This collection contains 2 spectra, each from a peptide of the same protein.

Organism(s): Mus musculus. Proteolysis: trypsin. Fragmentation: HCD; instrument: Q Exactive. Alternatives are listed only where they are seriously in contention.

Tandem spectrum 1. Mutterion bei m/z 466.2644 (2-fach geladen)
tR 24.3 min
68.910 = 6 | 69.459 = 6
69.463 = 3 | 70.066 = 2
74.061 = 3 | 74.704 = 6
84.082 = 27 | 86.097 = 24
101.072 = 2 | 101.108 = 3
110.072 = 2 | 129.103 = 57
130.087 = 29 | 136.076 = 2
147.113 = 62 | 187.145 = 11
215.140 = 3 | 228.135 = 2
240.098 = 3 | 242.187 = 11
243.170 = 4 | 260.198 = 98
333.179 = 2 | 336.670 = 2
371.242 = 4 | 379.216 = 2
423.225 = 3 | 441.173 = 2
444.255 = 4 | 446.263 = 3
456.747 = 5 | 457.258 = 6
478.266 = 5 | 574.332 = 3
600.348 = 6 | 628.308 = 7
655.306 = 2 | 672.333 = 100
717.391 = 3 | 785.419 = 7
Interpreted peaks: 672.33 = b6, 260.20 = y2, 147.11 = y1, 129.10 = y1-H2O, 130.09 = y1-NH3, 84.08 = imm(K-NH3), 86.10 = imm(L/I), 242.19 = y2-H2O, 187.15 = a2, 785.42 = b7, 457.26 = prec-H2O²⁺, 371.24 = b3, 243.17 = y2-NH3, 717.39 = y6, 74.06 = a1, 101.11 = imm(K), 215.14 = b2, 655.31 = b6-NH3, 336.67 = b6²⁺
Best match: TLREGDLK
Conf.: highly likely

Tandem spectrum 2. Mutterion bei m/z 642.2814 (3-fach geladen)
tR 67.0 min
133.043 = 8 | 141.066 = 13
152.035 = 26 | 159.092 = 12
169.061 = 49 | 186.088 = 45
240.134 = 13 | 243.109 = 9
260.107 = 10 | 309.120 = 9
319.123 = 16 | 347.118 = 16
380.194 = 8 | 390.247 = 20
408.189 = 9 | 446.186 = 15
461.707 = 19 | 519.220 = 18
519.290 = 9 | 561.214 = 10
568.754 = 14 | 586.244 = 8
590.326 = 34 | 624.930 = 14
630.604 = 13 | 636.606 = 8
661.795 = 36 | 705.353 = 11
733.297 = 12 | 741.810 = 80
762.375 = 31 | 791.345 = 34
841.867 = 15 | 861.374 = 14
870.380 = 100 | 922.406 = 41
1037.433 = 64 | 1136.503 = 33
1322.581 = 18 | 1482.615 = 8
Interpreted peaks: 870.38 = y15²⁺, 741.81 = y12²⁺, 1037.43 = y9, 169.06 = b2-NH3, 186.09 = b2, 922.41 = y8, 661.80 = y11²⁺, 590.33 = y5, 791.35 = y13²⁺, 1136.50 = y10, 762.38 = y7, 390.25 = y3, 461.71 = y8²⁺, 519.22 = y9²⁺, 1322.58 = y11, 347.12 = internal-C(cam)W, 319.12 = internal-C(cam)W-CO, 446.19 = internal-VC(cam)W, 841.87 = y14²⁺, 568.75 = y10²⁺, 861.37 = y15-H2O²⁺, 159.09 = imm(W), 733.30 = y12-NH3²⁺, 705.35 = y6, 260.11 = internal-VC(cam), 561.21 = internal-C(cam)WVD, 243.11 = b3, 519.29 = y4, 133.04 = imm(C(cam)), 636.61 = prec-NH3³⁺, 1482.62 = y12
Best match: GQGTVC(cam)WVDC(cam)GDAESRK
Conf.: almost certain

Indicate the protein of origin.
Protein disulfide-isomerase A5 (Pdia5, Q921X9).

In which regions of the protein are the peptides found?
GQGTVCWVDCGDAESRK (74-90), TLREGDLK (501-508).

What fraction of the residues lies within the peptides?
Out of 517 residues, 25; that is 5%.